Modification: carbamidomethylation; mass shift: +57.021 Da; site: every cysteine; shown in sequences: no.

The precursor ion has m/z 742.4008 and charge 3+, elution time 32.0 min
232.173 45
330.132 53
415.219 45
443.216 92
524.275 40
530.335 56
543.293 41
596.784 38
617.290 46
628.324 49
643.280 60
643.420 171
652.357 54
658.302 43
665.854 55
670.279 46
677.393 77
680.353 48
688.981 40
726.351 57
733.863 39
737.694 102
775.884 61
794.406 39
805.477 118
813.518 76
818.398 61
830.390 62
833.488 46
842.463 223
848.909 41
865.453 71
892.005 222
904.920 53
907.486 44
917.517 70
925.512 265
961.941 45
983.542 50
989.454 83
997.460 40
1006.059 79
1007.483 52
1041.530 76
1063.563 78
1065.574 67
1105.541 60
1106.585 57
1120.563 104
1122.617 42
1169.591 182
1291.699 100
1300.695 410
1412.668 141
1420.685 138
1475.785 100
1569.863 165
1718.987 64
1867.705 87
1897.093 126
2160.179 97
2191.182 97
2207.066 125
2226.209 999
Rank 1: VDDLVNRIPM[Oxidation]DQAVGLLVNK
Probability: 0.99
Molecular formula: C96H165N27O31S; Theoretical neutral mass: 2224.1886 Da; Matched intensity: 38%
Peak labels:
232.173 45 ?
330.132 53 b3+
415.219 45 a4+
443.216 92 b4+
524.275 40 b5-H2O+
530.335 56 ?
543.293 41 ?
596.784 38 ?
617.290 46 ?
628.324 49 ?
643.280 60 ?
643.420 171 y6+
652.357 54 ?
658.302 43 ?
665.854 55 ?
670.279 46 ?
677.393 77 ?
680.353 48 ?
688.981 40 ?
726.351 57 ?
733.863 39 b13-NH3++
737.694 102 ?
775.884 61 ?
794.406 39 b7-H2O+
805.477 118 ?
813.518 76 y8+
818.398 61 ?
830.390 62 ?
833.488 46 ?
842.463 223 y15++
848.909 41 ?
865.453 71 ?
892.005 222 y16++
904.920 53 ?
907.486 44 b8-H2O+
917.517 70 ?
925.512 265 b8+
961.941 45 ?
983.542 50 ?
989.454 83 ?
997.460 40 ?
1006.059 79 y18++
1007.483 52 ?
1041.530 76 ?
1063.563 78 y19++
1065.574 67 ?
1105.541 60 ?
1106.585 57 ?
1120.563 104 ?
1122.617 42 ?
1169.591 182 b10+
1291.699 100 ?
1300.695 410 y12+
1412.668 141 b12+
1420.685 138 ?
1475.785 100 ?
1569.863 165 y14+
1718.987 64 y16-CH4SO+
1867.705 87 ?
1897.093 126 ?
2160.179 97 ?
2191.182 97 ?
2207.066 125 ?
2226.209 999 ?

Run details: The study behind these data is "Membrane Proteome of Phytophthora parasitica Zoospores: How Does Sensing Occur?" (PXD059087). The sample originates from Phytophthora nicotianae. The sample: material: zoospore flagella membrane fraction; time: zoospore stage; medium: V8 liquid medium, then 2% water agar for 7 days, zoospores released in water; extract: membrane-enriched (Mem-PER), SDS-PAGE gel band in-gel tryptic digest. The proteins had been digested by trypsin. Spectrometer: timsTOF Pro.